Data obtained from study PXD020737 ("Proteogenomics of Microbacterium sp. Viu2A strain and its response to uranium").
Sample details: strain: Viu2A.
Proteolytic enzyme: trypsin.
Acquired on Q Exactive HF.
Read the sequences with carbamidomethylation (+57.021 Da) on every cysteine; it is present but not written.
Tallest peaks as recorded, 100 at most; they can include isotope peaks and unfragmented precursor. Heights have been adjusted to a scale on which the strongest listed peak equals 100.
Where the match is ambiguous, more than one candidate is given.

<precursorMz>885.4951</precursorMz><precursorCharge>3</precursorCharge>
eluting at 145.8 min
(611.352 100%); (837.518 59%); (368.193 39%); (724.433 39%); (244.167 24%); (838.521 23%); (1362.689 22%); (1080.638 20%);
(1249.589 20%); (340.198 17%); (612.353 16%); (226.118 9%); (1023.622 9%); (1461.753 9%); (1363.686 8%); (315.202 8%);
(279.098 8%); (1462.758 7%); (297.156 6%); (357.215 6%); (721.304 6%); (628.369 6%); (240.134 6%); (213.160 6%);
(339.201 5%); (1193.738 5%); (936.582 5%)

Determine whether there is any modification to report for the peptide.
Nope.

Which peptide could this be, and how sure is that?
YDIAEELKTADLVIGSVLIPGAAAPK (0.99)

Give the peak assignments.
y2	244.17
y3	315.20
y7	611.35
y8	724.43
y9	837.52
y10	936.58
y11	1023.62
y12	1080.64
y13	1193.74
b2	279.10
b6	721.30
b11	1249.59
b12	1362.69
b13	1461.75
int(LV)	213.16
int(PGA)	226.12
int(AAP)	240.13
int(PGAA)	297.16
int(IPGA)	339.20
int(VIGS)	357.22
int(PGAAA)	368.19
y7 isotope	612.35
y9 isotope	838.52
b12 isotope	1363.69
b13 isotope	1462.76